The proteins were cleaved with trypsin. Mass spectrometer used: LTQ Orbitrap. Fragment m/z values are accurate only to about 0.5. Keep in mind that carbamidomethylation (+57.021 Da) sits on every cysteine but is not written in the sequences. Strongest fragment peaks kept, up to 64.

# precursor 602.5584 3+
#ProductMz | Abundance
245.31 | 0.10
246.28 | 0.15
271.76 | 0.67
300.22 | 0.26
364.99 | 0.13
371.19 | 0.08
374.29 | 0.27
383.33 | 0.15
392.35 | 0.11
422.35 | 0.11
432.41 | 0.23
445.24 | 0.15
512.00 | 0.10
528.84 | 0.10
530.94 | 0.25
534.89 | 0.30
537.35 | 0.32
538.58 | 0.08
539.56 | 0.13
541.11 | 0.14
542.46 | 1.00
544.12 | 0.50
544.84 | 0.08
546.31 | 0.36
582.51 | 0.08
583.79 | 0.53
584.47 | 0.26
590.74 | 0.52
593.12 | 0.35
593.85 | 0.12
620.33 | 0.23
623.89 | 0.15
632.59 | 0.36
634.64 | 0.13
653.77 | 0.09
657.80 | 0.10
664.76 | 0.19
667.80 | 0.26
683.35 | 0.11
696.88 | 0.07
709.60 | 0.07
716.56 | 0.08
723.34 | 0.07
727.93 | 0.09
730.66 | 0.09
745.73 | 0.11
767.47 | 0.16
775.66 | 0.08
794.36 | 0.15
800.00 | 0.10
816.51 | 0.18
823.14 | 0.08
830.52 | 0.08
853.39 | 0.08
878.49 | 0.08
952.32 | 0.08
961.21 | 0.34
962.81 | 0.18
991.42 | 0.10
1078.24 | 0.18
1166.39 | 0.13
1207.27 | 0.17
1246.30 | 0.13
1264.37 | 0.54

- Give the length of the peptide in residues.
  Peptide length = 16 residues.

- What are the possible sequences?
  1. GVVDS[Phospho]S[Phospho]EEDEGPAQAR (prob. 0.99)

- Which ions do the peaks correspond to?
  - y5, 542.46
- y5++, 271.76
- b11, 1264.37
- b11-H3PO4++, 583.79
- b11++, 632.59
- y3, 374.29
- y6++, 300.22
- b13-H3PO4++, 667.80
- b15++ or y14-H2O++, 816.51
- b9, 1078.24
- b10, 1207.27
- y4, 445.24
- y2, 246.28
- b11-H2O++, 623.89
- b11-H3PO4, 1166.39
- y7++, 364.99
- b9++, 539.56
- y11++, 634.64
- b11-H2O, 1246.30
- y8++, 422.35
- y13++, 775.66
- b13++, 716.56
- b4, 371.19

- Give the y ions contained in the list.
  y2, y3, y4, y5, y6, y7, y8, y11 and y13.

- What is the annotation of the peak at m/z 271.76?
  m/z 271.76 = y5++; the last 5 residues (PAQAR), charge 2+.

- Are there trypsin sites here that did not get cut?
  Missed sites: 0.

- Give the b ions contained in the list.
  b4, b9, b10, b11 and b13.